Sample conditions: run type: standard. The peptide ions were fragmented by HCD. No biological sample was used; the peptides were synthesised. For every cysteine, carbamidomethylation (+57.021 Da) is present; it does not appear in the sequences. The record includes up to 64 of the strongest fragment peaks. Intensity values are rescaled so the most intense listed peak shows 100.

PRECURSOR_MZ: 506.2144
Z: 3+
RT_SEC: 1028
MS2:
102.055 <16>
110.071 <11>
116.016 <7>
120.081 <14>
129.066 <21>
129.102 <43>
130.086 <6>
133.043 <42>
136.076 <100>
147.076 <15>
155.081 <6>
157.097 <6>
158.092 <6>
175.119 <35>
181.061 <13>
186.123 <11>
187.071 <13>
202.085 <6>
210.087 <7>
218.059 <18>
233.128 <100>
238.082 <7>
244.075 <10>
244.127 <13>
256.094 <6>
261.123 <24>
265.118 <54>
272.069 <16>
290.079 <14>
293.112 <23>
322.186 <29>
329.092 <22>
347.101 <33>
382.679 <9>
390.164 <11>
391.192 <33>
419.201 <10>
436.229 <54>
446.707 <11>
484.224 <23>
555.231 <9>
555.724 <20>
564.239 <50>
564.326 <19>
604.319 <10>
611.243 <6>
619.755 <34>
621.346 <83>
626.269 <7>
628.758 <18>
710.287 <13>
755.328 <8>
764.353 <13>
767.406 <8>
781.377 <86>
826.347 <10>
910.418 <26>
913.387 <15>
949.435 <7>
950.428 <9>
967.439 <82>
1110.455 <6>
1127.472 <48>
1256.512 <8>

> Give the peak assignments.
- 175.12: y1 +R
- 322.19: y2 +F
- 436.23: y3 +N
- 564.33: y4 +K
- 621.35: y5 +G
- 781.38: y6 +C
- 391.19: y6^2
- 910.42: y7 +E
- 967.44: y8 +G
- 484.22: y8^2
- 1127.47: y9 +C
- 564.24: y9^2
- 1256.51: y10 +E
- 628.76: y10^2
- 710.29: y11^2 +Y
- 261.12: b2 +PY
- 390.16: b3 +E
- 158.09: y1-17
- 419.20: y3-17
- 604.32: y5-17
- 764.35: y6-17
- 382.68: y6-17^2
- 446.71: y7-18^2
- 949.44: y8-18
- 555.23: y9-18^2
- 555.72: y9-17^2
- 619.76: y10-18^2
- 233.13: a2
- 186.12: GK internal
- 187.07: GE internal
- 218.06: CG internal
- 265.12: YE-28 internal
- 272.07: EC-18 internal
- 290.08: EC internal
- 293.11: YE internal
- 329.09: ECG-18 internal
- 347.10: ECG internal
- 102.06: Imm-E
- 120.08: Imm-F
- 133.04: Imm-C(cam)
- 136.08: Imm-Y

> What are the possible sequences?
PYECGECGKNFR
Probability correct: 99%

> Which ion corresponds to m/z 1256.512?
The peak at m/z 1256.512 belongs to y10, i.e. the last 10 residues (ECGECGKNFR), charge 1+.

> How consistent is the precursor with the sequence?
The error is -1.4 ppm relative to the theoretical m/z of 506.2151.